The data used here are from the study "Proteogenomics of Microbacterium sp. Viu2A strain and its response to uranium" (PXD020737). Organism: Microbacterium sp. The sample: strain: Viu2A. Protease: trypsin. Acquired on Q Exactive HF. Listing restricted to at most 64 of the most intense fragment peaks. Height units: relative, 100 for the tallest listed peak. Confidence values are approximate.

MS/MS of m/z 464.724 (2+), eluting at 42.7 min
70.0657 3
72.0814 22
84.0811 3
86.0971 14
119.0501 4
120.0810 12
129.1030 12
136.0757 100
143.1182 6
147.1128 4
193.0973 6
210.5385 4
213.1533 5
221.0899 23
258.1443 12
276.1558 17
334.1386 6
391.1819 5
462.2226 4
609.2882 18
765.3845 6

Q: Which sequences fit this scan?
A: YGVFADEK - almost certain, 99%

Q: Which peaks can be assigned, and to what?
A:
imm(V)	72.0814
imm(K-NH3)	84.0811
imm(F)	120.0810
y1-H2O	129.1030
imm(Y)	136.0757
y1	147.1128
a2	193.0973
b2	221.0899
y2-H2O	258.1443
y2	276.1558
FAD internal	334.1386
y3	391.1819
y4	462.2226
y5	609.2882
y7	765.3845